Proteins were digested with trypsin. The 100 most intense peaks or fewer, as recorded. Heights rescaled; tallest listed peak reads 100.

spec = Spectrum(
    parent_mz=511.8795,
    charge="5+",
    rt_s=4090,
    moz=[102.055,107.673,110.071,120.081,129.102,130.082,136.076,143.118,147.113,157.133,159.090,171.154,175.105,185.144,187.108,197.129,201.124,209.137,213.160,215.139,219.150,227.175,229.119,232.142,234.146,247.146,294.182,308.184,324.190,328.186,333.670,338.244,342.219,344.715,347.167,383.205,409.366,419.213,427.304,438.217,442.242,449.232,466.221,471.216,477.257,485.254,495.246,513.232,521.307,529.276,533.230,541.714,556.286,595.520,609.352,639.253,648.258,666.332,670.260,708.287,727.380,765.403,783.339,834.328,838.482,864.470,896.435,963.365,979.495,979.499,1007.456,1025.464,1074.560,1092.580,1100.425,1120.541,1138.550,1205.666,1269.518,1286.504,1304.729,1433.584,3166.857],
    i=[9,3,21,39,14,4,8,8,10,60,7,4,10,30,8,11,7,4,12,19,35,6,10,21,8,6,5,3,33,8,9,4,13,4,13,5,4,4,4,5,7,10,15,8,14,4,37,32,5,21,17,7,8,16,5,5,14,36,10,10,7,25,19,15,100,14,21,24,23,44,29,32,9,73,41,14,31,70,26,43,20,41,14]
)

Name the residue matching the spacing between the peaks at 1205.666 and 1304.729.
The gap is 99.063, which matches valine (V), residue mass 99.068.

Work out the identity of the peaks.
y1: 147.113
y2: 234.146
y4: 442.242
y5: 529.276
y6: 666.332
y6^2: 333.670
y7: 765.403
y7^2: 383.205
y8: 864.470
y9: 979.495
y10: 1092.580
y11: 1205.666
y12: 1304.729
b8^2: 419.213
b11: 1138.550
y1-18: 129.102
b10-18: 1007.456
b11-18: 1120.541
a1: 102.055
a2: 215.139
internal-LDV: 328.186
imm. H: 110.071

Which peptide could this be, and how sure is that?
ELIDTAHGMGILVLLDVVHSHASK (prob. 0.99)

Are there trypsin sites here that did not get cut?
None were missed.

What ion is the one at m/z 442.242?
Identity of m/z 442.242: y4 - the last 4 residues (HASK), charge 1+.